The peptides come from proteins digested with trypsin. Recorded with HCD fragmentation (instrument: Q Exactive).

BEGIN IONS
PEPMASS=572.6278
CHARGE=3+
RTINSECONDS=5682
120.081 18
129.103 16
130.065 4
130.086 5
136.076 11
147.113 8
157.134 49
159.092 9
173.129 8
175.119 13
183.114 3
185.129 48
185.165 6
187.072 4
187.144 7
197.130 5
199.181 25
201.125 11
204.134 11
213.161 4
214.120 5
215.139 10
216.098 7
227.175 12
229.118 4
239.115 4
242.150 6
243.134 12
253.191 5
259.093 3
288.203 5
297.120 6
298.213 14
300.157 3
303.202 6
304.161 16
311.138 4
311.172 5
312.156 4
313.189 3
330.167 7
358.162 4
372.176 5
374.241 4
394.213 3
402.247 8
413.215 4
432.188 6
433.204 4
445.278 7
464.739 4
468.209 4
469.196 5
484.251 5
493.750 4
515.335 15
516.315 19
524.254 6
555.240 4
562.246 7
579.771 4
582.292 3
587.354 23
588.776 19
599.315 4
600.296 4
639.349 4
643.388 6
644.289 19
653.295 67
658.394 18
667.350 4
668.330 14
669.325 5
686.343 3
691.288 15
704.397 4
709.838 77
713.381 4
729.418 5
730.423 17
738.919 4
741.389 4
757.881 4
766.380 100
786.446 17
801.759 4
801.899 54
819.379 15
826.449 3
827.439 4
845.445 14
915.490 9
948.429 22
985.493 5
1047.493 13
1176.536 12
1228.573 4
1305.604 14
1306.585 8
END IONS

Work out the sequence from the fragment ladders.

For precursor m/z 572.6278 and charge 3+: neutral mass 1714.862 Da.

From a start of water plus a proton (19.018), the y ions read from the C-terminal end:
y1 175.119: +156.101 = R
y2 304.161: +129.042 = E
y3 433.204: +129.043 = E
y4 562.246: +129.042 = E
y5 691.288: +129.042 = E
y6 819.379: +128.091 = K
y7 948.429: +129.050 = E
y8 1047.493: +99.064 = V
y9 1176.536: +129.043 = E
Taking the last y ion from MH+ leaves 539.33 = a stretch of undetermined residues

We read the b series from the N-terminus, starting from a proton (1.007):
b2 185.129: +184.122 = a gap consistent with A + L/I
b3 298.213: +113.084 = L/I

Between the cleavages of b 298.213 and y 1176.536, by the precursor mass: 242.13 = a gap consistent with E + L/I, or K + N

Sequence with mass gaps: <184.122>L<242.13>EVEKEEEER. L stands for leucine or isoleucine, which have the same mass.

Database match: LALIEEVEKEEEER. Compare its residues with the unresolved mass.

184.122: LA, 184.121 by calculation
242.13: IE, 242.127 by calculation
Its calculated mass is 1714.863 Da, and the precursor gives 1714.862.

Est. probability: 99%
Ion assignments:
mz,ion
157.134,a2+
175.119,y1+
185.129,b2+
199.181,LI-CO internal
201.125,EV-CO internal
215.139,IE-CO internal
227.175,LI internal
229.118,EV internal
243.134,IE internal
259.093,EE internal
298.213,b3+
304.161,y2+
358.162,EEV internal
372.176,IEE internal
433.204,y3+
524.254,y8++
562.246,y4+
579.771,y9-H2O++
588.776,y9++
644.289,y10-H2O++
653.295,y10++
691.288,y5+
709.838,y11++
766.380,y12++
801.899,y13++
819.379,y6+
948.429,y7+
1047.493,y8+
1176.536,y9+
1305.604,y10+